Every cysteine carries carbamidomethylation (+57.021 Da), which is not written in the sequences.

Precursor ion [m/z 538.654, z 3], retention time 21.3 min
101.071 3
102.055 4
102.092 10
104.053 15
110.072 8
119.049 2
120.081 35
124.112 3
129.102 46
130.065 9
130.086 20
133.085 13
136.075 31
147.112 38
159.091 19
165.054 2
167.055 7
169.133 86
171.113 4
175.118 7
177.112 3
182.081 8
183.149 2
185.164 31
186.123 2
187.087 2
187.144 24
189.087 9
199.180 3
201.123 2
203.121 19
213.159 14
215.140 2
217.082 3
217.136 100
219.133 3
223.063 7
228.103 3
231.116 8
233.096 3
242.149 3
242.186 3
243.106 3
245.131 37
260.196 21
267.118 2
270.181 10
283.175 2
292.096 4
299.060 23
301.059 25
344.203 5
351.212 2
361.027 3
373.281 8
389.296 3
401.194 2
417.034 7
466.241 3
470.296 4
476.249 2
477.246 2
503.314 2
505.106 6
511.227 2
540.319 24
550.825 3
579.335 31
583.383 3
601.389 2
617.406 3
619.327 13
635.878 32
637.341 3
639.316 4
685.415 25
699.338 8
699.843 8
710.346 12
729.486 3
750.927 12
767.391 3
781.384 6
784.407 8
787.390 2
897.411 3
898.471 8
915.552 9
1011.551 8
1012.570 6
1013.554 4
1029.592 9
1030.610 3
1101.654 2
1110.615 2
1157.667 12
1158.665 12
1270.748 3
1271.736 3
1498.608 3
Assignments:
- 147.11: y1 +K
- 260.20: y2 +L
- 373.28: y3 +L
- 187.14: y3++
- 601.39: y5 +EV
- 729.49: y6 +K
- 915.55: y7 +W
- 550.83: y9++ +AN
- 1157.67: y10 +G
- 579.34: y10++
- 1270.75: y11 +L
- 635.88: y11++
- 685.42: y12++ +V
- 750.93: y13++ +M
- 245.13: b2 +IM
- 344.20: b3 +V
- 1013.55: b9
- 129.10: y1-H2O
- 130.09: y1-NH3
- 242.19: y2-H2O
- 583.38: y5-H2O
- 1012.57: y8-NH3
- 217.14: a2
- 171.11: LG internal
- 185.16: VL-CO internal
- 203.12: MV-CO internal
- 213.16: VL internal
- 231.12: MV internal
- 242.15: LGA internal
- 243.11: GAN internal
- 270.18: VLG internal
- 470.30: KEVL internal
- 102.06: immonium E
- 104.05: immonium M
- 159.09: immonium W
- 1158.67: y10 isotope
First choice: IMVLGANWKEVLLK
Chance of being right: 99%
Other possibilities: none close
Modifications: none | Calculated monoisotopic mass: 1612.9375 Da | Measured neutral mass: 1612.940 Da | Order not shown by the fragments: A6-N7, E10-V11

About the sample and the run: The material is from Homo sapiens. Proteins were subjected to digestion with trypsin. Fragmented using HCD.